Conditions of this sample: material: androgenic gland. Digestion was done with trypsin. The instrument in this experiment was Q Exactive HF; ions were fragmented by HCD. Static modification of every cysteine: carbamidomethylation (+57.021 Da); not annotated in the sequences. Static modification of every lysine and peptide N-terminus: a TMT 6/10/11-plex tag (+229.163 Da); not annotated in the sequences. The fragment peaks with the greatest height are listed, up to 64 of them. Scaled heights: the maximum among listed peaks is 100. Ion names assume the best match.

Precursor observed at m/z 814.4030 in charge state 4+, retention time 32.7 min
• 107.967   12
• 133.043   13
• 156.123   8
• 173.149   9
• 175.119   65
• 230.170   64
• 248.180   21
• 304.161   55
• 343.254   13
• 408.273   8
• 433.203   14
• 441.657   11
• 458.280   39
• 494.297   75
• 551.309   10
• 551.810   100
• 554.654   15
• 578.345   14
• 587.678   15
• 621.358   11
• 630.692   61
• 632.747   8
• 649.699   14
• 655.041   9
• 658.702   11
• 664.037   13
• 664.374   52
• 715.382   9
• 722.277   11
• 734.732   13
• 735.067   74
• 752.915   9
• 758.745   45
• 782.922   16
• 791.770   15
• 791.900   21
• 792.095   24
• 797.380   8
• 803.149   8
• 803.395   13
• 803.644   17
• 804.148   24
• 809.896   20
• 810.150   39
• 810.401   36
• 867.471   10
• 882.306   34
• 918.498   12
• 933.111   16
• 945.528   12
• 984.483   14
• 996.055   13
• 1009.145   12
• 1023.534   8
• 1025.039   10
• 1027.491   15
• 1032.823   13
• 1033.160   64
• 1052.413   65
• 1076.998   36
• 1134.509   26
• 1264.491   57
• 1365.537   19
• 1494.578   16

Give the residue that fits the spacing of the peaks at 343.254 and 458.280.
Between the peaks lies a gap of 115.026, matching asparagine (N) with deamidation, for which the residue mass is 115.027.

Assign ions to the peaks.
551.810: b6²⁺; 494.297: b5²⁺; 735.067: b14³⁺; 175.119: y1; 1052.413: y8; 230.170: cleaved tag; 630.692: b11³⁺; 1264.491: y10; 304.161: y2; 664.374: b12³⁺; 758.745: b15³⁺; 458.280: b2; 810.150: parent-NH3⁴⁺; 1076.998: y16²⁺; 810.401: parent-NH3⁴⁺ isotope; 882.306: y6; 1134.509: y17²⁺; 809.896: parent-H2O⁴⁺; 1365.537: y11; 933.111: y20³⁺; 1494.578: y12; 791.770: b16³⁺; 1027.491: b21³⁺; 587.678: b10³⁺; 554.654: b9³⁺; 984.483: b20³⁺; 433.203: y3; 343.254: b1; 133.043: C(cam) immonium; 996.055: b12²⁺; 945.528: b11²⁺; 441.657: y6²⁺; 722.277: y5; 408.273: b3²⁺; 632.747: y10²⁺

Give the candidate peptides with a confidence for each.
LN[+0.9840]KGDDMAKVETPDAVCCEEER (high)

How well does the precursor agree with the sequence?
Taking 814.4041 as the calculated m/z, the error equals -1.4 ppm.

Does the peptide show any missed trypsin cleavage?
The number of missed sites is 2: after K3 and K9.

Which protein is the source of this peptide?
Farnesoic acid O-methyltransferase (FAMeT, D0ENM5), residues 204 to 225.

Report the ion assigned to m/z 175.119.
Identity of m/z 175.119: y1 - the last residue (R), charge 1+.